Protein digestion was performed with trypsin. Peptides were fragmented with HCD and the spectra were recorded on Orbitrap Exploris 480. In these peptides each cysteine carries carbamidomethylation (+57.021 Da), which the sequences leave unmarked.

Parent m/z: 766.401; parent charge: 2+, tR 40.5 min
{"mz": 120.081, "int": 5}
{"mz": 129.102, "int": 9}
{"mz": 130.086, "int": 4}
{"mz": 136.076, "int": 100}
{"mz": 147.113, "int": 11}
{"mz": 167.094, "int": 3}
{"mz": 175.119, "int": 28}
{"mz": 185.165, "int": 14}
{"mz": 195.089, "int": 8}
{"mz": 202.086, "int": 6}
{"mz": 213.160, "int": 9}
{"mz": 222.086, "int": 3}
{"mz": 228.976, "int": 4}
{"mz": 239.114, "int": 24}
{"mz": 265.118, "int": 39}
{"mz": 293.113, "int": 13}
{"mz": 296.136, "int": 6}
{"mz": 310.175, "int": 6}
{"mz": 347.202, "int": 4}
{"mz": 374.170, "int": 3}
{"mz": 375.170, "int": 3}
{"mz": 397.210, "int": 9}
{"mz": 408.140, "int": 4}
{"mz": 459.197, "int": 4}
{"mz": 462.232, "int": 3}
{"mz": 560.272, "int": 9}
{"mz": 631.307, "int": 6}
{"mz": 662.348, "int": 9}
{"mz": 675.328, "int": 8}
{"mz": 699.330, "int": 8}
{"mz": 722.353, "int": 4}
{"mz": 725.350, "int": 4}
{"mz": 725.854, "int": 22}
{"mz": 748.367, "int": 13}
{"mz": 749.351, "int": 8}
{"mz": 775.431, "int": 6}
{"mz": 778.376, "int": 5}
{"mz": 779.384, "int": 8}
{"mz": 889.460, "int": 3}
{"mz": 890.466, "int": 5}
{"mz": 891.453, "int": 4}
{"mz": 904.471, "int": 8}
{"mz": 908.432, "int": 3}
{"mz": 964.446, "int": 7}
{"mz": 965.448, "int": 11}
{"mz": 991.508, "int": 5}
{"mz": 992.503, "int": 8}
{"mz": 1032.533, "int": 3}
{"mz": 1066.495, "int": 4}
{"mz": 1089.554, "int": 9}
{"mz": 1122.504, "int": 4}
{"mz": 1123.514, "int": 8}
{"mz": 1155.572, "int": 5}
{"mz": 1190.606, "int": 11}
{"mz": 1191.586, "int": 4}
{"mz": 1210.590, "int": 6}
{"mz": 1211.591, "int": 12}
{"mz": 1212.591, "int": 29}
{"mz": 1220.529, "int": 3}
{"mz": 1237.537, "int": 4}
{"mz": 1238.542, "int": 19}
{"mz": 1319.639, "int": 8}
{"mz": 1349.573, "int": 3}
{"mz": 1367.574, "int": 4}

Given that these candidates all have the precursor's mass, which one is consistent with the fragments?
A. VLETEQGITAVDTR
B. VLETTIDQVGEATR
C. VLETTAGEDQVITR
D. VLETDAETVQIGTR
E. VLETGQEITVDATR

E, VLETGQEITVDATR.

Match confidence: 99%
Marked peaks:
175.12 y1
347.20 y3
462.23 y4
662.35 y6
775.43 y7
904.47 y8
1032.53 y9
1089.55 y10
1190.61 y11
1319.64 y12
213.16 b2
185.17 a2